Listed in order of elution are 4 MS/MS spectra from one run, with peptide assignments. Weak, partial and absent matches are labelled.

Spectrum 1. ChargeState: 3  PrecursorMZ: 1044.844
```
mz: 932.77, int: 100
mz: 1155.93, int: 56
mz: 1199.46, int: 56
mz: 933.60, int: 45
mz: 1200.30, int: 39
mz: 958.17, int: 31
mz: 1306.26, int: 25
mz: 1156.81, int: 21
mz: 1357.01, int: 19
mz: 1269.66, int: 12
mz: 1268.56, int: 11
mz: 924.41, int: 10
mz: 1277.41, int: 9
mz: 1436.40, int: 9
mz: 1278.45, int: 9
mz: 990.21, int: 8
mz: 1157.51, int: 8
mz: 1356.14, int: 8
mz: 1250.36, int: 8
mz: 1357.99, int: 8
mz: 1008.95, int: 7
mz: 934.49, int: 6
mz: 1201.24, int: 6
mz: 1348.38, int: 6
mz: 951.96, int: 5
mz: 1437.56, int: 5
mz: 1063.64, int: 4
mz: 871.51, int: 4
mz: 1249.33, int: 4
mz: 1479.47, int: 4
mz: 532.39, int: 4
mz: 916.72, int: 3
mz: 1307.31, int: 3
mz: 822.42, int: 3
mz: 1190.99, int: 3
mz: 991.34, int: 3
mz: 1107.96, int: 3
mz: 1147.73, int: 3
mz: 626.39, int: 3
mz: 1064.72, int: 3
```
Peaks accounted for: 1063.64: y10 | 532.39: y10^2 | 932.77: y17^2 | 990.21: y18^2 | 1155.93: y21^2 | 1199.46: y22^2 | 1277.41: y24^2 | 1356.14: y26^2 | 1436.40: y27^2 | 958.17: y27^3 | 822.42: b8 | 1268.56: b12 | 1064.72: y10 iso1
Proposed peptide: FLC[Carbamidomethyl]TGGVSPYADPNTC[Carbamidomethyl]RGDSGGPLIVHKR selected as M+1, unlikely; FLC[Carbamidomethyl]TGGVSPYADPN[Deamidated]TC[Carbamidomethyl]RGDSGGPLIVHKR, unlikely; FLC[Carbamidomethyl]TGGVSPYADPNTC[Carbamidomethyl]R[Deamidated]GDSGGPLIVHKR, unlikely
Neutral mass: 3131.510 Da (M+1 peak)

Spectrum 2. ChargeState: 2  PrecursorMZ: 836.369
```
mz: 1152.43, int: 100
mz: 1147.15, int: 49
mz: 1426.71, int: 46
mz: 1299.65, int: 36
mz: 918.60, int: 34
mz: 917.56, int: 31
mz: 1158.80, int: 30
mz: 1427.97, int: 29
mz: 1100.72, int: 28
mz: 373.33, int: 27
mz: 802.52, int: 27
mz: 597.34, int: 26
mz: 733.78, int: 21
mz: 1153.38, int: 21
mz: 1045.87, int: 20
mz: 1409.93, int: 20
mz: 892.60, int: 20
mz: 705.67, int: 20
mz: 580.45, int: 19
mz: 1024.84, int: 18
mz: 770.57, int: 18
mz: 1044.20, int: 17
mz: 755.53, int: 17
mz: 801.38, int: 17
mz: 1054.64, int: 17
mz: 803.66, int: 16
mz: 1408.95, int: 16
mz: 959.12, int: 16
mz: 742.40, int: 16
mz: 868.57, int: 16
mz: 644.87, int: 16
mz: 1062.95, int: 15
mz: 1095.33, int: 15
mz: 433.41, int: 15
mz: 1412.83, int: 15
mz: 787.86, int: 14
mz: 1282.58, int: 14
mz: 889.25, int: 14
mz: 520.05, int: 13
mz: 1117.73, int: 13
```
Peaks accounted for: 433.41: y4 | 892.60: y9 | 1152.43: y11 | 1299.65: y12 | 1412.83: y13 | 373.33: b3 | 1054.64: b9 | 1282.58: y12-17 | 1153.38: y11 iso1
Proposed peptide: C[Carbamidomethyl]VLFPYGGC[Carbamidomethyl]QGN[Deamidated]GNK, possible; C[Carbamidomethyl]VLFPYGGC[Carbamidomethyl]QGNGN[Deamidated]K, unlikely
Neutral mass: 1670.723 Da

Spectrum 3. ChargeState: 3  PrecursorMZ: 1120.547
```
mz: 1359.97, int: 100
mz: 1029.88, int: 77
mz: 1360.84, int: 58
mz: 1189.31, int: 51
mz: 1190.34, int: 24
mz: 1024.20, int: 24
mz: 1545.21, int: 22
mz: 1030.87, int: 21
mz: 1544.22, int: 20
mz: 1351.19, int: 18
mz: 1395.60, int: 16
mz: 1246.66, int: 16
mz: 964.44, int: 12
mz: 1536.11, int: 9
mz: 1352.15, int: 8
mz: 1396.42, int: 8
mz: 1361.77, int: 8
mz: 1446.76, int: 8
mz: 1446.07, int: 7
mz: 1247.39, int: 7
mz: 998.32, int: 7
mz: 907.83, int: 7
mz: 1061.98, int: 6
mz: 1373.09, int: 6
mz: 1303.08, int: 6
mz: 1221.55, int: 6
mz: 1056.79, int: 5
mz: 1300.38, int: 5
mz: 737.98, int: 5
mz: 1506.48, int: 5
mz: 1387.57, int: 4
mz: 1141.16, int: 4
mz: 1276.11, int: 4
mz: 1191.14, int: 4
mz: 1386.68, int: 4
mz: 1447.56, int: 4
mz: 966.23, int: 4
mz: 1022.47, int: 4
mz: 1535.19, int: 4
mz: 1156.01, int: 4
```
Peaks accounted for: 737.98: y12^2 | 1189.31: y21^2 | 1246.66: y22^2 | 1359.97: y24^2 | 1395.60: y25^2 | 964.44: y26^3 | 1022.47: b10-18 | 1029.88: y28^3 or b28^3 | 1544.22: y28^2 or b28^2
Proposed peptide: C[Carbamidomethyl]LPVTAPEN[Deamidated]GKIVSSAMEPDREYHFGQAVR, possible
Neutral mass: 3358.619 Da

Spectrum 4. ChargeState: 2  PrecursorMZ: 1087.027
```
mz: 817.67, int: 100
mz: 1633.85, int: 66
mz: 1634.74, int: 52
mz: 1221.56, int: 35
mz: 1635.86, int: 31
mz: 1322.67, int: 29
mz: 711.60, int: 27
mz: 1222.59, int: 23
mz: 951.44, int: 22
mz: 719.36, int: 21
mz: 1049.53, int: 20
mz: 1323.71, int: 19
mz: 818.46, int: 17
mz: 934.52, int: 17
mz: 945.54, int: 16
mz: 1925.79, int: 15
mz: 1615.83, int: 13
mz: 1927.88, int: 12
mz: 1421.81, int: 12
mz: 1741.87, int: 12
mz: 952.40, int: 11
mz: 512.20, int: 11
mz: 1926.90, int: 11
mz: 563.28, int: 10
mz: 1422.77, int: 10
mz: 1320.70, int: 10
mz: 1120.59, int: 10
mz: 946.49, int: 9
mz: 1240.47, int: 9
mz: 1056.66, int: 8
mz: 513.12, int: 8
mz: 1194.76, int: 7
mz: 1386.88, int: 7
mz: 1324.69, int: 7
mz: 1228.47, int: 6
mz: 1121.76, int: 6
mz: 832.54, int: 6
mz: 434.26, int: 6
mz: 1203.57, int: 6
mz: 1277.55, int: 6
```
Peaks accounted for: 434.26: y4 | 563.28: y5 | 719.36: y6 | 832.54: y7 | 945.54: y8 | 1221.56: y10 | 1322.67: y11 | 1421.81: y12 | 711.60: y12^2 | 1633.85: y14 | 817.67: y14^2 | 951.44: y17^2 | 1228.47: b11 | 1925.79: b17 | 1056.66: y9-18 | 1203.57: y10-18 | 1615.83: y14-18 | 934.52: b9-18 | 512.20: a5 | 946.49: y8 iso1 | 1222.59: y10 iso1 | 1323.71: y11 iso1 | 1422.77: y12 iso1 | 1634.74: y14 iso1 | 1926.90: b17 iso1
Proposed peptide: C[Pyro-carbamidomethyl]EGPIPDVTFELLREGETK, likely
Neutral mass: 2172.039 Da

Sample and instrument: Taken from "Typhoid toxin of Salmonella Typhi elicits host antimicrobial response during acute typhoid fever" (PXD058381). Material from Homo sapiens was analysed. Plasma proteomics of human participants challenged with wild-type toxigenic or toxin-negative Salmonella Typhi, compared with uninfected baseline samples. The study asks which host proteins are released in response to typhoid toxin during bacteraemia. Experimental condition: material: blood plasma, immunodepleted of 14 abundant proteins. The proteins were cleaved with trypsin. Run on LTQ Orbitrap Elite, fragmented with CID. Fragment tolerance: 0.5 m/z.